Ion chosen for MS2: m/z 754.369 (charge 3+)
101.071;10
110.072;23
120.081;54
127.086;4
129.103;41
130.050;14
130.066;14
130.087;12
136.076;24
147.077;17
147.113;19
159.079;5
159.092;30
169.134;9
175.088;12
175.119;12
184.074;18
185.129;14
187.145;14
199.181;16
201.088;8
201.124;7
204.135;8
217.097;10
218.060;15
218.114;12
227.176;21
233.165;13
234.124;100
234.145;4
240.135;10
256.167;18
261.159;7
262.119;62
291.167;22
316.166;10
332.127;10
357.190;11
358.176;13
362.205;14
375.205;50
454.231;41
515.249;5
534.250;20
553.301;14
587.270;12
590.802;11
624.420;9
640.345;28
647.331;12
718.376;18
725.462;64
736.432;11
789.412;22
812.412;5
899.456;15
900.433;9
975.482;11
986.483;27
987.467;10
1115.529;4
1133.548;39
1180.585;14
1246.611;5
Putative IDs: {"KHAYGNTQTGDLWAALGDASGK": "very strong, 99%"}
Modifications: none
Formula: C98H149N29O33
Calculated monoisotopic mass: 2260.0873 Da
Matched intensity: 27%
Backbone bonds with an ion: 11 of 21
Protein match: Aminopeptidase (NCU09228, Q7S394)
Residues: 527-548
Measured neutral mass: 2260.085 Da
Residues whose order the peaks leave open: K1-Q8, T9-D11, G17-D18
Assignments: {"129.103": "y1-H2O", "159.092": "imm. W", "136.076": "imm. Y", "110.072": "imm. H", "291.167": "y3", "789.412": "y9", "534.250": "y6", "147.113": "y1", "256.167": "AAL internal", "718.376": "y8", "362.205": "y4", "587.270": "b11^2", "130.087": "y1-NH3", "647.331": "y7", "975.482": "y10", "101.071": "imm. Q", "900.433": "b8", "204.135": "y2"}

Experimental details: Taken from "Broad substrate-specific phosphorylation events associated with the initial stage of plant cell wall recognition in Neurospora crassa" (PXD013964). The material is from Neurospora crassa. Experimental condition: strain: FGSC 2489; genotype: wild type; medium: Vogel's salts, pre-grown on 2% sucrose; treatment: D-xylose; dose: 2 mM; time: 2 minute. The digest was prepared with trypsin. For these measurements the instrument was Q Exactive.